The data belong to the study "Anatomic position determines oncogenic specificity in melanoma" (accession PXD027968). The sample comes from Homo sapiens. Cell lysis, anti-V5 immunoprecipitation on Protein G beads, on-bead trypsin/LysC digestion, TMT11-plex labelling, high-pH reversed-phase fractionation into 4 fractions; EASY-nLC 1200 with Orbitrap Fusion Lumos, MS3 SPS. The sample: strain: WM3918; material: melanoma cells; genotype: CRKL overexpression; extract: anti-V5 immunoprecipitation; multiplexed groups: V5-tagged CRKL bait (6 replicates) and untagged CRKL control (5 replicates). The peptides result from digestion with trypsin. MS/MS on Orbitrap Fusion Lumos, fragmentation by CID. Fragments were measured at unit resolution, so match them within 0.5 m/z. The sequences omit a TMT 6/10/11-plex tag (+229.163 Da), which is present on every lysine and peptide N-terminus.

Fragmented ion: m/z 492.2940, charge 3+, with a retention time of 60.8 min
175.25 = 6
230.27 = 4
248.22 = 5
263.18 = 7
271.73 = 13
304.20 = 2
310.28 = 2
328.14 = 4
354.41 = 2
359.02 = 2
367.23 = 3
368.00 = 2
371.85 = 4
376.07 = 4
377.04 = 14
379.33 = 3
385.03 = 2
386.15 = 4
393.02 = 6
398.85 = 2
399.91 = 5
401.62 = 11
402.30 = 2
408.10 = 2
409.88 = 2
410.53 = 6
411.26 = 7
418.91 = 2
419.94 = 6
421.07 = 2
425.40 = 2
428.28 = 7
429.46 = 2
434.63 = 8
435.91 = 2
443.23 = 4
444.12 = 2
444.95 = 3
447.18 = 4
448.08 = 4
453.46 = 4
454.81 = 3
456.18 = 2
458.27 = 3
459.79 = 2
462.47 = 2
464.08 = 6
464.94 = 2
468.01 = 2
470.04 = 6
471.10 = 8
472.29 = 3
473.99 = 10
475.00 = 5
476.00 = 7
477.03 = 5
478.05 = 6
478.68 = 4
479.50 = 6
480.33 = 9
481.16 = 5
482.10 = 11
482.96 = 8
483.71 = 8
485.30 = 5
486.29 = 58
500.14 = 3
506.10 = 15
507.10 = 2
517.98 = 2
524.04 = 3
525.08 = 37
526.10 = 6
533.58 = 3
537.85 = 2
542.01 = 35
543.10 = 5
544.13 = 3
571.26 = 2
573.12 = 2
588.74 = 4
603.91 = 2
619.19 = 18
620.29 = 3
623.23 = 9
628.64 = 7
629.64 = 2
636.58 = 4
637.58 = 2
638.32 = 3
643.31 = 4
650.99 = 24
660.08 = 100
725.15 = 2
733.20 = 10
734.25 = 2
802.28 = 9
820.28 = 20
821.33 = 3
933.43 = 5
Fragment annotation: 271.73 y4^2, 393.02 b1, 506.10 b2, 619.19 b3, 733.20 b4, 820.28 b5, 933.43 b6, 650.99 b9^2, 525.08 y4-NH3, 802.28 b5-H2O, 401.62 b5-H2O^2, 542.01 y4 or y9^2, 486.29 parent-H2O^3, 507.10 b2 M+1, 526.10 y4-NH3 M+1, 620.29 b3 M+1, 734.25 b4 M+1, 821.33 b5 M+1
Match: YIINSLPNRR (confidence 99%)
Modified residues: only the fixed ones
Molecular formula: C63[13C]4H112N19[15N]O17
Calculated monoisotopic mass: 1473.8619 Da
Share of listed intensity explained: 38%
Bonds covered: 7 of 9
Protein match: Crk-like protein (CRKL, P46109)
Location: 61-70
Taxon: Homo sapiens
Precursor neutral mass: 1473.860 Da